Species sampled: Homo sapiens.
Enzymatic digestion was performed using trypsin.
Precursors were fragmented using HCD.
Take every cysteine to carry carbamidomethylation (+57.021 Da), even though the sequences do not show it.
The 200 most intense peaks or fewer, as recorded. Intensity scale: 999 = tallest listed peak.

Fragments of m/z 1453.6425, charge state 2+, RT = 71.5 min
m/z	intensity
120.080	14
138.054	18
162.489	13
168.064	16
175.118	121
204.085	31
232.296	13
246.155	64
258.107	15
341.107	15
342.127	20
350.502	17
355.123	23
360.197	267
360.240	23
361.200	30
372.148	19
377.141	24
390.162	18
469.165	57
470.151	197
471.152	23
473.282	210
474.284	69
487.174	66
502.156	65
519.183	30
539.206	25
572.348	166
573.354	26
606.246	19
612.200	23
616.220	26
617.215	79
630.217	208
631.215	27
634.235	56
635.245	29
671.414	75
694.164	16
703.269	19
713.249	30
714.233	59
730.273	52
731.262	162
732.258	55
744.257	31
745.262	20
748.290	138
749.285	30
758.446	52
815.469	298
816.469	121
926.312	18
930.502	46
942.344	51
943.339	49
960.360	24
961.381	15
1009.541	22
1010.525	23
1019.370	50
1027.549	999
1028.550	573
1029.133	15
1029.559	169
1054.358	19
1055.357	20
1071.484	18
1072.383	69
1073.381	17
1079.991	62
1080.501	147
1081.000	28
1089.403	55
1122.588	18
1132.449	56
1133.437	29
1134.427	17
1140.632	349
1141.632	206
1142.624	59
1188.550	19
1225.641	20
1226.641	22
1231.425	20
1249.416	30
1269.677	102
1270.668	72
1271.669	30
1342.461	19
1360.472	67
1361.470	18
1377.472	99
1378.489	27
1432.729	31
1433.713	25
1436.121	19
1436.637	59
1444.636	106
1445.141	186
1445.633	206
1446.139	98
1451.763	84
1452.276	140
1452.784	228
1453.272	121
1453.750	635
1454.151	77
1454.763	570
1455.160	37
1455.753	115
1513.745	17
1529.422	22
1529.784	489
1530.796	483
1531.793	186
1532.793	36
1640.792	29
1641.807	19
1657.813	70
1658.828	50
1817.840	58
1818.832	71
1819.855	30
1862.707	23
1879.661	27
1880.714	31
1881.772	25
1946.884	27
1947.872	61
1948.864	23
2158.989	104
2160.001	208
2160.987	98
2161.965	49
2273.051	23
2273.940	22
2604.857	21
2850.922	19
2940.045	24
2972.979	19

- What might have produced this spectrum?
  {"QENDFNPDECQPYELPDGSVVINAR": "99%"}

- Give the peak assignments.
  m/z 175.118: y1+
m/z 246.155: y2+
m/z 360.197: y3+
m/z 473.282: y4+
m/z 572.348: y5+
m/z 671.414: y6+
m/z 758.446: y7+
m/z 815.469: y8+
m/z 930.502: y9+
m/z 1027.549: y10+
m/z 1140.632: y11+
m/z 1269.677: y12+
m/z 1432.729: y13+
m/z 1529.784: y14+
m/z 2158.989: y19+
m/z 1079.991: y19++
m/z 2273.051: y20+
m/z 258.107: b2+
m/z 372.148: b3+
m/z 487.174: b4+
m/z 634.235: b5+
m/z 748.290: b6+
m/z 960.360: b8+
m/z 1089.403: b9+
m/z 1249.416: b10+
m/z 1377.472: b11+
m/z 1009.541: y10-H2O+
m/z 1010.525: y10-NH3+
m/z 1640.792: y15-NH3+
m/z 1071.484: y19-NH3++
m/z 355.123: b3-NH3+
m/z 469.165: b4-H2O+
m/z 470.151: b4-NH3+
m/z 617.215: b5-NH3+
m/z 730.273: b6-H2O+
m/z 731.262: b6-NH3+
m/z 942.344: b8-H2O+
m/z 1072.383: b9-NH3+
m/z 1231.425: b10-H2O+
m/z 1360.472: b11-NH3+
m/z 1862.707: b15-NH3+
m/z 606.246: a5+
m/z 1444.636: parent-H2O++
m/z 342.127: internal PDE
m/z 377.141: internal NDF
m/z 390.162: internal PYE
m/z 502.156: internal PDEC
m/z 630.217: internal PDECQ
m/z 120.080: imm F
m/z 361.200: y3+ M+1
m/z 471.152: b4-NH3+ M+1
m/z 474.284: y4+ M+1
m/z 573.354: y5+ M+1
m/z 631.215: internal PDECQ M+1
m/z 635.245: b5+ M+1
m/z 816.469: y8+ M+1
m/z 1028.550: y10+ M+1
m/z 1029.559: y10+ M+2
m/z 1073.381: b9-NH3+ M+1
m/z 1080.501: y19++ M+1
m/z 1081.000: y19++ M+2
m/z 1141.632: y11+ M+1
m/z 1361.470: b11-NH3+ M+1
m/z 1445.141: parent-H2O++ M+1
m/z 1445.633: parent-H2O++ M+2
m/z 1446.139: parent-H2O++ M+3
m/z 1530.796: y14+ M+1
m/z 1531.793: y14+ M+2
m/z 1532.793: y14+ M+3
m/z 1641.807: y15-NH3+ M+1
m/z 2160.001: y19+ M+1
m/z 2160.987: y19+ M+2

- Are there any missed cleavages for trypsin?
  No missed cleavages.

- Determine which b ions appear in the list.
  b2, b3, b4, b5, b6, b8, b9, b10 and b11.